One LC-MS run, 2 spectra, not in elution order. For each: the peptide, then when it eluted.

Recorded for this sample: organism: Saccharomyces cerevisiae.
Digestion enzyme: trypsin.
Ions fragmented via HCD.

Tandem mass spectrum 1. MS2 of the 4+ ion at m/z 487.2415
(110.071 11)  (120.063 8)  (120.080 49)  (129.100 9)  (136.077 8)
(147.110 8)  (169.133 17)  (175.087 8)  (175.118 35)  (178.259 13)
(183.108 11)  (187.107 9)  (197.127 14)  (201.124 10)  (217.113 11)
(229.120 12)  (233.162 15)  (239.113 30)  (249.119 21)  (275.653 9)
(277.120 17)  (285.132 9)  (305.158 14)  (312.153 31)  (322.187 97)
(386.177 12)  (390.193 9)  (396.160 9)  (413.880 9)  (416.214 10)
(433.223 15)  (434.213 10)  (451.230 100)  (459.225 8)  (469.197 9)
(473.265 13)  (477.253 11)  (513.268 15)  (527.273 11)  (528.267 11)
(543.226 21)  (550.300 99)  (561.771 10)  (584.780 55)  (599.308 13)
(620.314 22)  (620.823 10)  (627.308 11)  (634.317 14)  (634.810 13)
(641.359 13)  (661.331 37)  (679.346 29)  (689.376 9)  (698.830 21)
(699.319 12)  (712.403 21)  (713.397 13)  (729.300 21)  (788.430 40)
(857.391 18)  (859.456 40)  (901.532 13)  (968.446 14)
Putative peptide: FEEHWKPVDVEVEFR (almost certain)
Peak assignments: imm. H (110.071); imm. F (120.080); int. PV-CO (169.133); y1 (175.118); int. PV (197.127); int. VE-CO (201.124); y3-H2O++ (217.113); int. VE (229.120); a2 (249.119); y4++ (275.653); b2 (277.120); y2-NH3 (305.158); int. PVD (312.153); y2 (322.187); b9+++ (390.193); y3-H2O (433.223); y3 (451.230); b4 (543.226); y4 (550.300); b9++ (584.780); b10++ (634.317); y5-H2O (661.331); y5 (679.346); b11++ (698.830); b5 (729.300); b6 (857.391)
tR = 86.1 min

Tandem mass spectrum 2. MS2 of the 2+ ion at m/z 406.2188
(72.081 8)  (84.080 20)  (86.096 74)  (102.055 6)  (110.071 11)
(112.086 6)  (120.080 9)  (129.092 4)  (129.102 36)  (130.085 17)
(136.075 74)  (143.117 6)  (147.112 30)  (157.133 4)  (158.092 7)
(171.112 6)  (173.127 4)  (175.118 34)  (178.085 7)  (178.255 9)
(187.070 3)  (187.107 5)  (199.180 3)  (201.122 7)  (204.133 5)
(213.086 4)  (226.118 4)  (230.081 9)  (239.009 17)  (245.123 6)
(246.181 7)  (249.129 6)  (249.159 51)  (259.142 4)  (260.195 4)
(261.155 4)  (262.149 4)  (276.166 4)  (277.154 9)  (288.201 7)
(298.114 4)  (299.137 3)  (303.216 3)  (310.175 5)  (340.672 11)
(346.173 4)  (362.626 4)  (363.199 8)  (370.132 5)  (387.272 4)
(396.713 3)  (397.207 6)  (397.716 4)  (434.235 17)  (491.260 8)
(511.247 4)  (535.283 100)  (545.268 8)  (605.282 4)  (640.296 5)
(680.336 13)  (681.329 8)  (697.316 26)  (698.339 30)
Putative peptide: LYTATSR (almost certain)
Peak assignments: imm. L/I (86.096); imm. R-NH3 (112.086); imm. Y (136.075); y1-NH3 (158.092); y1 (175.118); y2-NH3 (245.123); a2 (249.159); b2-H2O (259.142); y2 (262.149); b2 (277.154); y6-H2O++ (340.672); y3-NH3 (346.173); y3 (363.199); prec-H2O++ (397.207); y4 (434.235); y5 (535.283); y6-H2O (680.336); y6-NH3 (681.329); y6 (698.339)
tR = 46.4 min